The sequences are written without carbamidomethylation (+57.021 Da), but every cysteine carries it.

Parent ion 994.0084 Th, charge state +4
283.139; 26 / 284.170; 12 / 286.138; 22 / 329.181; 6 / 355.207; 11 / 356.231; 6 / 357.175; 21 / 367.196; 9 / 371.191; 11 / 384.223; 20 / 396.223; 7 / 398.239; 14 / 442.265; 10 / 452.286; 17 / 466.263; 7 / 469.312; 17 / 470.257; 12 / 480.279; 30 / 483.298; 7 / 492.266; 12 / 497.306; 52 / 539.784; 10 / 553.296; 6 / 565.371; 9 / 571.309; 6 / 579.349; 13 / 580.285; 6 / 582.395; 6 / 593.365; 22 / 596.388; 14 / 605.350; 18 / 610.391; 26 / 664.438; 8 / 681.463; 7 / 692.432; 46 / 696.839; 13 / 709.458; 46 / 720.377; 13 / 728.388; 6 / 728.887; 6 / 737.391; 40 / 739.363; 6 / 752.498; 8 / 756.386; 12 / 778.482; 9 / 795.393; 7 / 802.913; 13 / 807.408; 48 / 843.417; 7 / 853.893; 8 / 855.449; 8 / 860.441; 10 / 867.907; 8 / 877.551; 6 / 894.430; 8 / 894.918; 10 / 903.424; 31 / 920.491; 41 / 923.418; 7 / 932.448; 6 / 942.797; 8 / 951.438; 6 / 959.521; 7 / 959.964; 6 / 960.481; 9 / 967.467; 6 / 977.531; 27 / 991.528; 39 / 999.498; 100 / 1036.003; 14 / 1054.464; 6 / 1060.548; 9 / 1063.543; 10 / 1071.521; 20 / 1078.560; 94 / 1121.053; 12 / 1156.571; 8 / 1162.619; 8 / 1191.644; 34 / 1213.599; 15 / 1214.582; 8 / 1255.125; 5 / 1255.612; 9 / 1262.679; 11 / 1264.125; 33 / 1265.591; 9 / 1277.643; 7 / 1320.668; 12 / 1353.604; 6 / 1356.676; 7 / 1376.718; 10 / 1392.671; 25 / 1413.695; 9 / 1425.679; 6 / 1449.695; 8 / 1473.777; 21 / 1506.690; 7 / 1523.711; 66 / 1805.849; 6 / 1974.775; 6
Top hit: [+43.0058]-AQVKGHGKKVADALTNAVAHVDDMPNALSALSDLHAHK
Match confidence: strong
Modified residues: carbamylation on the N-terminus
Share of listed intensity explained: 50%
Protein match: Hemoglobin subunit alpha (HBA1, P69905)
Residues: 54-91
Precursor neutral mass: 3972.004 Da
Order not fixed by the main ion series: A1-K9, V10-A11, D12-A13, V21-D23, N26-A27, H37-K38
Marked peaks:
* 283.14 = internal-PNA
* 284.17 = y2
* 286.14 = internal-VAD
* 329.18 = internal-LTN
* 355.21 = y3
* 356.23 = internal-QVK
* 357.18 = internal-VADA
* 371.19 = internal-ADAL
* 396.22 = internal-PNAL
* 480.28 = b9-H2O 2+
* 492.27 = y4
* 539.78 = y10 2+
* 605.35 = y5
* 720.38 = y6
* 728.39 = y14-H2O 2+
* 728.89 = y14-H2O 2+ isotope
* 737.39 = y14 2+
* 802.91 = y15 2+
* 807.41 = y7
* 920.49 = y8
* 942.80 = y27 3+
* 967.47 = y18 2+
* 991.53 = y9
* 999.50 = y29 3+
* 1036.00 = y19 2+
* 1060.55 = y10-H2O
* 1071.52 = y20 2+
* 1078.56 = y10
* 1121.05 = y21 2+
* 1156.57 = y22 2+
* 1191.64 = y11
* 1213.60 = y23 2+
* 1255.61 = y24-NH3 2+
* 1264.13 = y24 2+
* 1320.67 = y25 2+
* 1376.72 = y13
* 1413.70 = y27 2+
* 1473.78 = y14

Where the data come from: Species: Homo sapiens. The sample: material: lung tissue; clinical group: adjacent non-malignant lung tissue; method: nanoLC-MS/MS, Q Exactive Plus, data-dependent, label-free. These are HCD spectra.